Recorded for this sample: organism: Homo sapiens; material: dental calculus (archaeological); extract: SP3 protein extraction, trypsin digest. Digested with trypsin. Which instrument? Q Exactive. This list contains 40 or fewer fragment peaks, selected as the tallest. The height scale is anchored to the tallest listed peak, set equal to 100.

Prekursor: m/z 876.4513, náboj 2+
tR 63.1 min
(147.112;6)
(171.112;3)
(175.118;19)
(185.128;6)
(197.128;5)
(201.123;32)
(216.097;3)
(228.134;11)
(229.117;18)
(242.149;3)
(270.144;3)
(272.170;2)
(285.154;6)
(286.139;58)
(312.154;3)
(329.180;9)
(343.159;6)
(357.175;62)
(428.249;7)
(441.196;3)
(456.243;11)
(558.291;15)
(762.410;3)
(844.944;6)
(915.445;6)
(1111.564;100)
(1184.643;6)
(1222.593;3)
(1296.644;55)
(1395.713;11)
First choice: DIGAVGQPVDEIYTFK
ID confidence: 90%
PTMs: none | Explained intensity: 89% | Cleavages seen: 8 of 15 | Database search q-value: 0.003 | Precursor neutral mass: 1750.888 Da | Order not shown by the fragments: D1-I2, G6-Q7, P8-V9, D10-I12, Y13-F15
Ions assigned:
1111.56 y9
357.18 b4
286.14 b3
1296.64 y11
201.12 a2
229.12 b2
558.29 y4
456.24 b5
228.13 int. GAV
1395.71 y12
329.18 a4
428.25 a5
147.11 y1
285.15 int. VGQ
915.45 y7
197.13 int. PV
171.11 int. IG
242.15 int. IGA
312.15 int. PVD
1222.59 y10-NH3
441.20 int. PVDE